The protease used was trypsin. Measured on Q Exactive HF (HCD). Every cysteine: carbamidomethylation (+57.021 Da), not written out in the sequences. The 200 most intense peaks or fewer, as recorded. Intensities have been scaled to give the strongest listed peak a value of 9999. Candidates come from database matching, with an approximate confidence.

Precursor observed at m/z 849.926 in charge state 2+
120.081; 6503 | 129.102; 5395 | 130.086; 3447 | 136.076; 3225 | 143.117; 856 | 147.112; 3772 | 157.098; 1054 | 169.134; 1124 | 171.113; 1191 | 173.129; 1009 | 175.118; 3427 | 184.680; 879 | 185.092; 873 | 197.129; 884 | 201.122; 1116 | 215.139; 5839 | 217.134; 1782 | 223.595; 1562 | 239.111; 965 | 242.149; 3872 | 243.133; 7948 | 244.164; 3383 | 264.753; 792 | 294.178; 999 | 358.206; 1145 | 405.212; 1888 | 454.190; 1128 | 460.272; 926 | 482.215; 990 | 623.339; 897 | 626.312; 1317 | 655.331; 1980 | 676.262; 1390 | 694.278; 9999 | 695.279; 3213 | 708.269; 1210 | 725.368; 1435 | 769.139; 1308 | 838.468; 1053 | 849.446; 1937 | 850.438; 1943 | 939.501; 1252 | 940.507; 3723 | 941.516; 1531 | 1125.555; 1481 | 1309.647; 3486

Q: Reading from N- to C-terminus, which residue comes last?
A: Lysine, i.e. K.

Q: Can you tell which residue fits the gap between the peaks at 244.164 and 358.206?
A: Gap of 114.042 observed, consistent with residue mass 114.043 for asparagine (N).

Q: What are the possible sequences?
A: LEFPSGETIVMHNPK (0.99)

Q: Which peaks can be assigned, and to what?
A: 243.133 = b2 | 120.081 = imm. F | 215.139 = a2 | 129.102 = y1-H2O | 147.112 = y1 | 1309.647 = y12 | 130.086 = y1-NH3 | 244.164 = y2 | 655.331 = y12^2+ | 1125.555 = y10 | 725.368 = y6 | 626.312 = y5 | 939.501 = y8 | 358.206 = y3 | 157.098 = internal PS-CO | 838.468 = y7 | 482.215 = internal VMHN | 185.092 = internal PS

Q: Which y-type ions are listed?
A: y1, y2, y3, y5, y6, y7, y8, y10 and y12.

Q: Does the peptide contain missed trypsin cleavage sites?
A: None.

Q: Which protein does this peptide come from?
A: SEC23-interacting protein (Sec23ip, Q6NZC7), residues 379 to 393.